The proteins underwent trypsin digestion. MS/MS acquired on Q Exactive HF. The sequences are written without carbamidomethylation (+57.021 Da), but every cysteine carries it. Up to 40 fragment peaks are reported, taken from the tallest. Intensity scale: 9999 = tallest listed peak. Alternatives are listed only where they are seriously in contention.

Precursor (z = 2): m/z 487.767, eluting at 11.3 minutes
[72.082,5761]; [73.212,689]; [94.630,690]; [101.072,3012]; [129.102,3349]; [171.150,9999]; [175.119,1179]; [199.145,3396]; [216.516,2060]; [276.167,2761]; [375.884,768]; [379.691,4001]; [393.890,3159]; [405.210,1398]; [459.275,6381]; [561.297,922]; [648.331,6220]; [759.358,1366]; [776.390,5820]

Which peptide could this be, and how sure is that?
VVQSGVETR
Confidence: 0.99
Not ruled out: n/a

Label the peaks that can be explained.
175.119 y1
276.167 y2
405.210 y3
561.297 y5
648.331 y6
776.390 y7
199.145 b2
759.358 y7-NH3
379.691 y7-H2O^2
171.150 a2
72.082 imm. V
101.072 imm. Q

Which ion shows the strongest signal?
Ion: a2. m/z: 171.150. Corresponds to the first 2 residues (VV), charge 1+, minus CO.